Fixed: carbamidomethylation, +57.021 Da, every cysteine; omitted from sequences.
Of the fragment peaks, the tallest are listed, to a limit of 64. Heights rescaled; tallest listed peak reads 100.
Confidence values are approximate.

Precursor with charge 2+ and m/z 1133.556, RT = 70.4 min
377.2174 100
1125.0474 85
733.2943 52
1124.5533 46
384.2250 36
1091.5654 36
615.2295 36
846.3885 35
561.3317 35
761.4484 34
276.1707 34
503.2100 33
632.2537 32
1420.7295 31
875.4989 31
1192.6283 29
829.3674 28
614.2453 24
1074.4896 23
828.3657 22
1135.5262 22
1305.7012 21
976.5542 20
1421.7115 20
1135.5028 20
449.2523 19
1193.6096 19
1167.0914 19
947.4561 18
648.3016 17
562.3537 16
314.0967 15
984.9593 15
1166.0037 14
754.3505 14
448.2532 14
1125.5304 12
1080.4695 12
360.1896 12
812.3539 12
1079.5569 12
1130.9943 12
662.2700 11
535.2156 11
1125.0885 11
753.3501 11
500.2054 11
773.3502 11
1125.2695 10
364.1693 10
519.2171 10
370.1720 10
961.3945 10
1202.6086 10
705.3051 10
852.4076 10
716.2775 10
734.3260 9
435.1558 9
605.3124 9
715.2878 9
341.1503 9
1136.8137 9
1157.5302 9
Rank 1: ATNTDETIDLTDTNSLLASTR[Methyl], probability 80% or anything else, probability 20%
Observed mass: 2265.097 Da
Marked peaks: y3-NH3 360.19; b4-H2O 370.17; y3 377.22; y4 448.25; b5 503.21; y5 561.33; b6-H2O 614.25; b6-NH3 615.23; b6 632.25; a7 705.31; b7-H2O 715.29; b7-NH3 716.28; b7 733.29; y7 761.45; b8-H2O 828.37; b8-NH3 829.37; b8 846.39; y8 875.50; b9 961.39; y9 976.55; b10 1074.49; y10 1091.57; prec-H2O(2+) 1124.55; prec-NH3(2+) 1125.05; b11-H2O 1157.53; y11 1192.63; y12 1305.70; y13 1420.73

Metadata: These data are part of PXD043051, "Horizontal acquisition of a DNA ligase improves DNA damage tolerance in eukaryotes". The origin of the sample is Adineta vaga. Experimental condition: material: whole animal soluble protein extract. Enzyme used for proteolysis: trypsin. The peptides were measured on timsTOF Pro.